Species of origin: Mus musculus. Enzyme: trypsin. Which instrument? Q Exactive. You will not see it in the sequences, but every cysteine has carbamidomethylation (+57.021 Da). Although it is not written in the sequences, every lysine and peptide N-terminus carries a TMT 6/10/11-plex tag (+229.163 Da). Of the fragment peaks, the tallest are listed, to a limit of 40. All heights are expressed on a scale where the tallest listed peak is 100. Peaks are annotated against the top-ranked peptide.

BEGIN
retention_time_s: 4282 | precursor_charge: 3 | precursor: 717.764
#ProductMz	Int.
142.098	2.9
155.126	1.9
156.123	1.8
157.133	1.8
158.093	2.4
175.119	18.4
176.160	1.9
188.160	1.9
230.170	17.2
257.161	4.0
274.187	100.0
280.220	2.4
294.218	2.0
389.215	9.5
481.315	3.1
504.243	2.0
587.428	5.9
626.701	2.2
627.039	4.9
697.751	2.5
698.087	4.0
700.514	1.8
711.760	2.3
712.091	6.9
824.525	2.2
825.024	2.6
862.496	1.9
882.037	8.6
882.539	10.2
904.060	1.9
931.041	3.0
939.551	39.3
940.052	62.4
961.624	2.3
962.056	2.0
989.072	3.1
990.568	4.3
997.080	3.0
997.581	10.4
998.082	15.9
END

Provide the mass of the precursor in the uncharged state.
That works out to 2150.270 Da: (m/z − 1.00728) × 3.

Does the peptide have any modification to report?
No, nothing to report.

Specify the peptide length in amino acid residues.
Residue count: 12.

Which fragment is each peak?
175.12 = y1+, 274.19 = y2+, 389.22 = y3+, 504.24 = y4+, 587.43 = b1+, 294.22 = b1++, 700.51 = b2+, 961.62 = b4+, 481.32 = b4++, 824.53 = b8++, 882.04 = b9++, 939.55 = b10++, 158.09 = y1-NH3+, 257.16 = y2-NH3+, 931.04 = b10-NH3++, 711.76 = p-H2O+++, 712.09 = p-NH3+++, 230.17 = intact tag, 825.02 = b8++ iso1, 882.54 = b9++ iso1, 940.05 = b10++ iso1

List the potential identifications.
#1 KLFNLSKEDDVR (firm)